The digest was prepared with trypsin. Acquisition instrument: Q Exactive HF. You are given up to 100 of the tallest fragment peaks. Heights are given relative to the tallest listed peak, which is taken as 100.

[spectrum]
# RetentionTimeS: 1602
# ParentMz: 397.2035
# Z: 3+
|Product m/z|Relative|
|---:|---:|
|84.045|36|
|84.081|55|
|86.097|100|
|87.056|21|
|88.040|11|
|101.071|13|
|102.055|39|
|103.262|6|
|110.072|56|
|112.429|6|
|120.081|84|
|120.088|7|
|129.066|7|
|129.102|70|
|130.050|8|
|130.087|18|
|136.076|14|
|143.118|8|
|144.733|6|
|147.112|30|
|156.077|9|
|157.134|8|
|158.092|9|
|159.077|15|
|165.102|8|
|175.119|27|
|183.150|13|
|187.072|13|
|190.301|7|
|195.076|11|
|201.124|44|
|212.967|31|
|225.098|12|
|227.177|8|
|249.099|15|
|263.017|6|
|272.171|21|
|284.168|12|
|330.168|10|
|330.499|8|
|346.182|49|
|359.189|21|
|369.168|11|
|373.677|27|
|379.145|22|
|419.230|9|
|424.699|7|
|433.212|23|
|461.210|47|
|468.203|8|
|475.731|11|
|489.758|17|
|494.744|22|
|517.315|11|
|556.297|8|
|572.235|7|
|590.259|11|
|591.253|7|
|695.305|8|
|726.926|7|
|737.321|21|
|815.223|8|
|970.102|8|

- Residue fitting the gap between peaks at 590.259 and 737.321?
  Subtraction gives 147.062, which matches the residue mass of phenylalanine (F) (147.068).

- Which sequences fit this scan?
  * NPIKFEDGNR	99%

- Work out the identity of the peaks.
  175.119 [y1], 346.182 [y3], 461.210 [y4], 590.259 [y5], 737.321 [y6], 369.168 [y6++], 433.212 [y7++], 489.758 [y8++], 359.189 [y9+++], 158.092 [y1-NH3], 572.235 [y5-H2O], 424.699 [y7-NH3++], 195.076 [b2-NH3], 87.056 [a1], 84.045 [Imm-E-H2O], 84.081 [Imm-K-NH3], 86.097 [Imm-L/I], 88.040 [Imm-D], 102.055 [Imm-E], 120.081 [Imm-F]